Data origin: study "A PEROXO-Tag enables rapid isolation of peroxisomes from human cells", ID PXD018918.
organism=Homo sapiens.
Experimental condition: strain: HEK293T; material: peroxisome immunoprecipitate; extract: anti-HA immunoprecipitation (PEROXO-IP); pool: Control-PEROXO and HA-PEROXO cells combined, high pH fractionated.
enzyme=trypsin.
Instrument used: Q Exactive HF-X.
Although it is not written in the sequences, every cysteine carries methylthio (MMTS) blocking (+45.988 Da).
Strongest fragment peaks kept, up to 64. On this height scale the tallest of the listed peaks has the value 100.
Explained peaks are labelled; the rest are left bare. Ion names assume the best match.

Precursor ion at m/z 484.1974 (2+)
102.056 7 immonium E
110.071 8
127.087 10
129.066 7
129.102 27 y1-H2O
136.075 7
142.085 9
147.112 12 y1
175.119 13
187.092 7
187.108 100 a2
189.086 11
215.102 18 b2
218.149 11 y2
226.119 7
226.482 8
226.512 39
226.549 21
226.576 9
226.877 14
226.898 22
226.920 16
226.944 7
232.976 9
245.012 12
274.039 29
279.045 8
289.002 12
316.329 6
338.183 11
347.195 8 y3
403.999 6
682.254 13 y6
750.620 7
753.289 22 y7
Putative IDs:
#1 DVAGCEEAK (99%)
Mods: only the fixed ones
Intensity explained: 41%
Cleavages seen: 5 of 8
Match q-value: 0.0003
Neutral mass: 966.380 Da
Order not shown by the fragments: D1-V2, G4-E6